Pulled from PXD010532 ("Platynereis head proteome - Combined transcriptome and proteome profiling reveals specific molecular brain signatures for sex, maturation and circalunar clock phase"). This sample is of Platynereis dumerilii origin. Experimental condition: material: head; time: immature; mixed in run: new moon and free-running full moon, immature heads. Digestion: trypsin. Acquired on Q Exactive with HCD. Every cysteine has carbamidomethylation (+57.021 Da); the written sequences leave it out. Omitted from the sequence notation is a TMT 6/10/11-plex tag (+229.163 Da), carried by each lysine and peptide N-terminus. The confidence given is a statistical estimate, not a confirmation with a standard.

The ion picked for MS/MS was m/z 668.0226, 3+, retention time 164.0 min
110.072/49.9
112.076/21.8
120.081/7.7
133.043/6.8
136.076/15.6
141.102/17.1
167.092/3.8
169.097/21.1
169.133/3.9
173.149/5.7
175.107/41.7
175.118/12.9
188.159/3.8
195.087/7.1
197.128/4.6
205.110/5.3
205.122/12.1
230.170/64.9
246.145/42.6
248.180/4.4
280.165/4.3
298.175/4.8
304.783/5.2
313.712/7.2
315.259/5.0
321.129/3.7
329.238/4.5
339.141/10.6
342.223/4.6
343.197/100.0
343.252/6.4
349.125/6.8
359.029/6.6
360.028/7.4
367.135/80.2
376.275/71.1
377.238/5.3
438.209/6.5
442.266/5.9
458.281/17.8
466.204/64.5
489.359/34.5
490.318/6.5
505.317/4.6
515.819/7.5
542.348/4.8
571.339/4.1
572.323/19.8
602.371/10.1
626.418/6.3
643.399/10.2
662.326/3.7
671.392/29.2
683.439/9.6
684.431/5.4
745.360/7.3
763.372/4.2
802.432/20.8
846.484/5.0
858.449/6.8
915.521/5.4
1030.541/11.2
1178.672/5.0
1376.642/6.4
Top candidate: LDNVMLDCEGHIK
How sure: 99%
Elemental formula: C80[13C]8H146N20[15N]2O26S2 | Theoretical neutral mass: 2001.0429 Da | Precursor mass error: +1.5 ppm | Share of listed intensity explained: 38% | Bond coverage: 11 of 12 | Stretches of unproven order: C8-E9
Labelled peaks: 110.072 (H immonium), 133.043 (C(cam) immonium), 230.170 (cleaved tag), 313.712 (y3^2), 315.259 (a1), 342.223 (y4^2), 343.252 (b1), 376.275 (y1), 458.281 (b2), 489.359 (y2), 572.323 (b3), 626.418 (y3), 643.399 (a4), 671.392 (b4), 683.439 (y4), 802.432 (b5), 915.521 (b6), 1030.541 (b7), 1376.642 (b10)